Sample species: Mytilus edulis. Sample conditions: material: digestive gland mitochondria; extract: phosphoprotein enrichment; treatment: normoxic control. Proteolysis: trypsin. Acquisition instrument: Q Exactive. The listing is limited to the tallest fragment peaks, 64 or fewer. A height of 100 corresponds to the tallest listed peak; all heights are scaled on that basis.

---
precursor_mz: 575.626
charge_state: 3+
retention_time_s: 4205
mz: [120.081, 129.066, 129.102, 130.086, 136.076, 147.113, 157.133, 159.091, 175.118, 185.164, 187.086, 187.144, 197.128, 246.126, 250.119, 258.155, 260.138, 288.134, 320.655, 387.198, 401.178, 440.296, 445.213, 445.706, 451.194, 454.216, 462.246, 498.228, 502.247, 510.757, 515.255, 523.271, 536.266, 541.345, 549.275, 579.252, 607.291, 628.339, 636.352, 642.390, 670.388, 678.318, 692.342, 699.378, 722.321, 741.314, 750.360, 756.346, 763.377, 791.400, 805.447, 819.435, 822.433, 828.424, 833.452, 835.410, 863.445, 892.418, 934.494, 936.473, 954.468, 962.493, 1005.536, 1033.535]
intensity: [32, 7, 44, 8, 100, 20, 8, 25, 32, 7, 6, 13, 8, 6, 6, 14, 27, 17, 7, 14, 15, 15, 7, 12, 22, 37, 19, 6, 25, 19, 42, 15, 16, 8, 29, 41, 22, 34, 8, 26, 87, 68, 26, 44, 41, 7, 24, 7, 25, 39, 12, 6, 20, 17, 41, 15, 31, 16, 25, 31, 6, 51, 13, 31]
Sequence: RLGLTEYEAIQEM[Oxidation]R (secure, 99%)
PTMs: oxidation on M13 | Molecular formula: C73H121N21O25S | Theoretical neutral mass: 1723.8563 Da | Bond coverage: 9 of 13 | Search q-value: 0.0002
Interpreted peaks:
136.076: Y immonium
175.118: y1
258.155: y2-64
387.198: y3-64
440.296: b4
451.194: y3
515.255: y4-64
541.345: b5
579.252: y4
628.339: y5-64
642.390: a6
670.388: b6
692.342: y5
699.378: y6-64
763.377: y6
828.424: y7-64
833.452: b7
892.418: y7
934.494: a8
962.493: b8
1005.536: a9
1033.535: b9